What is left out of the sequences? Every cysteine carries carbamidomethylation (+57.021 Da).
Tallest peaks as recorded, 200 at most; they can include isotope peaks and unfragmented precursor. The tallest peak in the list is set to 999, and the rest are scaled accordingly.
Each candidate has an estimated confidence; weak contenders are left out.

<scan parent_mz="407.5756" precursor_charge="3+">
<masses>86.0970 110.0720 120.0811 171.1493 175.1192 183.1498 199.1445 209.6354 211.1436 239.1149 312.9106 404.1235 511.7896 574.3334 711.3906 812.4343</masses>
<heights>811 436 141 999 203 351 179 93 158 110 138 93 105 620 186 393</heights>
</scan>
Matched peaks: 175.1192: y1 +R | 574.3334: y5 | 711.3906: y6 +H | 812.4343: y7 +T | 511.7896: y9++ +PL | 199.1445: b2 +VV | 171.1493: a2 | 183.1498: int PL-CO | 211.1436: int PL | 239.1149: int TH | 86.0970: L/I immonium | 110.0720: H immonium
Putative peptide: VVPLTHANLTR
Estimated confidence: high, 99%
Modified residues: none
Calculated monoisotopic mass: 1219.7037 Da
Mass error: +1.0 ppm
Backbone bonds with an ion: 5 of 10
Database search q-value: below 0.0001
Neutral mass: 1219.705 Da
Residues the ladder does not order: P3-L4, A7-T10

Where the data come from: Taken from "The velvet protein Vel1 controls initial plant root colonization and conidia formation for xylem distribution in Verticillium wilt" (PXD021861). Origin (species): Verticillium dahliae JR2. Sample details: strain: JR2; material: mycelium; medium: potato dextrose medium; time: 72 h growth; extract: GFP-Trap affinity pull-down. Enzyme: trypsin. Which instrument? Q Exactive HF. The peak lists were processed by MaxQuant, which moves fragments of known charge to their 1+ m/z.